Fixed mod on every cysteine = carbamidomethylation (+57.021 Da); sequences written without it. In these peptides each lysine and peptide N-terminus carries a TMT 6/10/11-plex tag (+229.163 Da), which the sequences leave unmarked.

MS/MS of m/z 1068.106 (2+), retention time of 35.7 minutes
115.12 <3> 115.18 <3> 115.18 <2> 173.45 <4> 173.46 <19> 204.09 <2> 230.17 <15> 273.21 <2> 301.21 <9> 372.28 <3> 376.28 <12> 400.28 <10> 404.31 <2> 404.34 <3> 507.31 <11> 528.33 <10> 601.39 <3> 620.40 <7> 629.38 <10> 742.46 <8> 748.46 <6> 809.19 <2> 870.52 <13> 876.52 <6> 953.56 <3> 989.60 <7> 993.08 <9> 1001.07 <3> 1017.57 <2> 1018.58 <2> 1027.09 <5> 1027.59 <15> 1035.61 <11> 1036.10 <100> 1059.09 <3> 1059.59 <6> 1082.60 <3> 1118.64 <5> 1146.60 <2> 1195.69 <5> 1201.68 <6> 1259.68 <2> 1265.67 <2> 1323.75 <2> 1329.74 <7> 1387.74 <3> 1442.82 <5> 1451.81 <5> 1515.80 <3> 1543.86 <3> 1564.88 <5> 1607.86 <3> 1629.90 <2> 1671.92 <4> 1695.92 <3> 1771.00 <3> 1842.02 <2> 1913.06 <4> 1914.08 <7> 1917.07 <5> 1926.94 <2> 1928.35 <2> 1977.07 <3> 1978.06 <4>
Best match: AVQTLQM(ox)ELQQIMK 0.99
Elemental formula: C87[13C]8H165N21[15N]2O27S2; Theoretical neutral mass: 2134.1896 Da; Matched intensity: 72%; Bonds covered: 13 of 13; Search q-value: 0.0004; From protein: Glutamine--fructose-6-phosphate aminotransferase [isomerizing] 1 (GFPT1, Q06210); Position in protein: 323-336; Measured neutral mass: 2134.197 Da
What each peak is:
230.17,whole tag
273.21,a1
301.21,b1
372.28,a2
376.28,y1
400.28,b2
507.31,y2
528.33,b3
620.40,y3
629.38,b4
742.46,b5
748.46,y4
870.52,b6
876.52,y5
953.56,b7-CH4SO
989.60,y6
1017.57,b7
1036.10,prec-CH4SO++
1059.09,prec-H2O++
1059.59,prec-NH3++
1082.60,b8-CH4SO
1118.64,y7
1146.60,b8
1195.69,b9-CH4SO
1201.68,y8-CH4SO
1259.68,b9
1265.67,y8
1323.75,b10-CH4SO
1329.74,y9-CH4SO
1387.74,b10
1442.82,y10-CH4SO
1451.81,b11-CH4SO
1515.80,b11
1543.86,y11-CH4SO
1564.88,b12-CH4SO
1607.86,y11
1671.92,y12-CH4SO
1695.92,b13-CH4SO
1771.00,y13-CH4SO

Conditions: The sample originates from Homo sapiens. Sample conditions: material: sperm from semen; clinical group: normal. The protease here was trypsin. The mass spectrometer used was Orbitrap Fusion, with HCD as the fragmentation method.